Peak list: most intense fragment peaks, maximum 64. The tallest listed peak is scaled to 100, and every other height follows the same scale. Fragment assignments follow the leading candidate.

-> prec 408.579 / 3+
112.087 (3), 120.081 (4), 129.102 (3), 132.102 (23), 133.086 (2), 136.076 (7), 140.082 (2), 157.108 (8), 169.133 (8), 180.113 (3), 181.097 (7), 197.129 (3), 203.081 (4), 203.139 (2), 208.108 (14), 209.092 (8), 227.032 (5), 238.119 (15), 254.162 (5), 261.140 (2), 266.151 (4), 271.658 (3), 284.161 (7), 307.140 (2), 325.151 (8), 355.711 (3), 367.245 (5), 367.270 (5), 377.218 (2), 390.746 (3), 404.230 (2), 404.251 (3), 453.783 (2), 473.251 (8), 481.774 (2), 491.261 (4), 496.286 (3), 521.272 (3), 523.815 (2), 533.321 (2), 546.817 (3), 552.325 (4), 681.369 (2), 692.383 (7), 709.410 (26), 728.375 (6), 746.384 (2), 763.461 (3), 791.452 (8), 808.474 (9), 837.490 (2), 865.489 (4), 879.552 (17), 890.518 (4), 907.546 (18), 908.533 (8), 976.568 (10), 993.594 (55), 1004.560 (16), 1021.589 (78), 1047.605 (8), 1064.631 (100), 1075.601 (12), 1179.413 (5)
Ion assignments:
y1 132.102
y2 203.139
b2 254.162
b3 367.245
b4 496.286
b6 709.410
b7 808.474
b8 907.546
b9 1021.589
b10²⁺ 546.817
b6-NH3 692.383
b7-NH3 791.452
b8-NH3 890.518
b9-NH3 1004.560
b10-NH3 1075.601
a8 879.552
a9 993.594
immonium R-NH3 112.087
Top candidate: RPIEGRVVNAL - very strong
Calculated monoisotopic mass: 1222.7146 Da; Bond coverage: 8 of 10; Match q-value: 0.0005; Source protein: LIM and senescent cell antigen-like-containing domain protein 2 (LIMS2, Q7Z4I7); Residues: 203-213; Protein's organism: Homo sapiens; Neutral mass: 1222.715 Da; Residues whose order the peaks leave open: R1-P2, G5-R6

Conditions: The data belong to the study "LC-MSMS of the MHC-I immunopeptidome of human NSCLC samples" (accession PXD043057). The sample analysed here came from Homo sapiens. Recorded for this sample: material: lung tumor tissue; clinical group: non-small cell lung carcinoma; extract: MHC class I immunoprecipitation (W6/32), eluted peptides. Measurement was carried out with no protease digestion. What were the spectra measured on? orbitrap.